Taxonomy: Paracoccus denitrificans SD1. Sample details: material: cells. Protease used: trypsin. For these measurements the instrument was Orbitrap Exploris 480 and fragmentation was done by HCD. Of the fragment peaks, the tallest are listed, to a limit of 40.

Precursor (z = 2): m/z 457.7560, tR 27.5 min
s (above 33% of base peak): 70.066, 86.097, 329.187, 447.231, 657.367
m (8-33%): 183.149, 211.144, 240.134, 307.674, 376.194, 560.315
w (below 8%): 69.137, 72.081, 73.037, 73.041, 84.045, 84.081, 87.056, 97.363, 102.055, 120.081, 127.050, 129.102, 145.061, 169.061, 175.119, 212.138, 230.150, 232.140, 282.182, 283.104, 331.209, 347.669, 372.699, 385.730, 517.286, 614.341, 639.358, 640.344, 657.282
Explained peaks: immonium P (70.066); immonium L/I (86.097); b2-H2O (127.050); b2 (145.061); y1 (175.119); internal LP-CO (183.149); internal LP (211.144); a3 (230.150); y2 (232.140); b3-H2O (240.134); internal PLA (282.182); y7(2+) (329.187); y4 (376.194); y8(2+) (385.730); y5 (447.231); y6 (560.315); y7-H2O (639.358); y7-NH3 (640.344); y7 (657.367)
Candidate: GSLPLAGSGR
Confidence: 99%
Precursor error: -0.7 ppm; Share of listed intensity explained: 86%; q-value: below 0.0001; Protein match: Uncharacterized protein (Pden_2204, A1B452); Location: 176-185; Protein's organism: Paracoccus denitrificans; Measured neutral mass: 913.497 Da